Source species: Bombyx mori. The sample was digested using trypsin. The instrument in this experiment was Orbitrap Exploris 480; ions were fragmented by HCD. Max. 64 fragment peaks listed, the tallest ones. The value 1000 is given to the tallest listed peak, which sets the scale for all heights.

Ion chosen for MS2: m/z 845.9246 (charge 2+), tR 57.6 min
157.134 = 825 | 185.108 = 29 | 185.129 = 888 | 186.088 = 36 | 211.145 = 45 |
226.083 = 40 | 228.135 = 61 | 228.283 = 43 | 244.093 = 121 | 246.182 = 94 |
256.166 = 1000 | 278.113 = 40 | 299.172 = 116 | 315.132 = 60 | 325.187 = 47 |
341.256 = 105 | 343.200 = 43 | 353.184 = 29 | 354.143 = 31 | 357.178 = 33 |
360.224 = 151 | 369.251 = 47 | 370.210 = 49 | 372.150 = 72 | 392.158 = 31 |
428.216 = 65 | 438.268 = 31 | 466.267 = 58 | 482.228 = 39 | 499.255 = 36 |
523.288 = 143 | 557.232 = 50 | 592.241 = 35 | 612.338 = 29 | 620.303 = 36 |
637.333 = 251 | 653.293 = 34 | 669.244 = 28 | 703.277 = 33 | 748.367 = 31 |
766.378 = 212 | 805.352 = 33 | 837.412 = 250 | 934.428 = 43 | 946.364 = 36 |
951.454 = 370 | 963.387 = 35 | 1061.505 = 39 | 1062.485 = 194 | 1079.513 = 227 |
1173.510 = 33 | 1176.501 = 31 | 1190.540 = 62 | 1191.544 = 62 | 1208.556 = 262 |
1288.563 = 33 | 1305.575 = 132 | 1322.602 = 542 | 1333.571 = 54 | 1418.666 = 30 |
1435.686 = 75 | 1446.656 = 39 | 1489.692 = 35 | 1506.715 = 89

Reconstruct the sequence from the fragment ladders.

For precursor m/z 845.9246 and charge 2+: neutral mass 1689.835 Da.

y ladder as read from the C-terminus, with water plus a proton (19.018) as the base:
y2 246.182: +227.164 = a gap (could be K + V, in either order)
y3 360.224: +114.042 = N
y4 523.288: +163.064 = Y
y5 637.333: +114.045 = N
y6 766.378: +129.045 = E
y7 837.412: +71.034 = A
y8 951.454: +114.042 = N
y9 1079.513: +128.059 = Q
y10 1208.556: +129.043 = E
y11 1322.602: +114.046 = N
y12 1435.686: +113.084 = L/I
y13 1506.715: +71.029 = A
How far from the last y ion to MH+? 184.13 = a gap (could be A + L/I, in either order)

The b ladder begins at 1.007 (a proton) and is read from the N-terminus:
b2 185.129: +184.122 = a gap (could be A + L/I, in either order)
b3 256.166: +71.037 = A
b4 369.251: +113.085 = L/I
b6 612.338: +243.087 = a gap (could be D + Q, or E + N, or G + W, in either order)

Partial sequence: [gap 184.122]ALNEQNAENYN[gap 227.164]. I and L are not distinguished.

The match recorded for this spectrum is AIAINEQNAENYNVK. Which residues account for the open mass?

AI weighs 184.121, for the gap of 184.122.
VK weighs 227.163, for the gap of 227.164.
Calculated mass 1689.832 Da; observed 1689.835 Da.

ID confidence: 99%
Ions assigned:
* 256.17 = b(3)
* 185.13 = b(2)
* 157.13 = a(2)
* 1322.60 = y(11)
* 951.45 = y(8)
* 1208.56 = y(10)
* 637.33 = y(5)
* 837.41 = y(7)
* 1079.51 = y(9)
* 766.38 = y(6)
* 1062.49 = y(9)-NH3
* 360.22 = y(3)
* 523.29 = y(4)
* 1305.58 = y(11)-NH3
* 244.09 = NE internal
* 299.17 = AIN internal
* 341.26 = a(4)
* 246.18 = y(2)
* 1506.72 = y(13)
* 1435.69 = y(12)
* 372.15 = NEQ internal
* 428.22 = AINE internal
* 1191.54 = y(10)-H2O isotope
* 1190.54 = y(10)-H2O
* 228.14 = IN internal
* 315.13 = NAE internal
* 466.27 = b(5)-NH3
* 369.25 = b(4)
* 934.43 = y(8)-NH3
* 343.20 = y(3)-NH3
* 226.08 = NE-H2O internal
* 278.11 = NY internal
* 1061.51 = y(9)-H2O
* 620.30 = y(5)-NH3
* 186.09 = NA internal
* 1489.69 = y(13)-NH3
* 653.29 = y(11)-NH3^2
* 357.18 = INE internal
* 748.37 = y(6)-H2O
* 354.14 = NEQ-H2O internal
* 392.16 = NYN internal
* 1418.67 = y(12)-NH3
* 612.34 = b(6)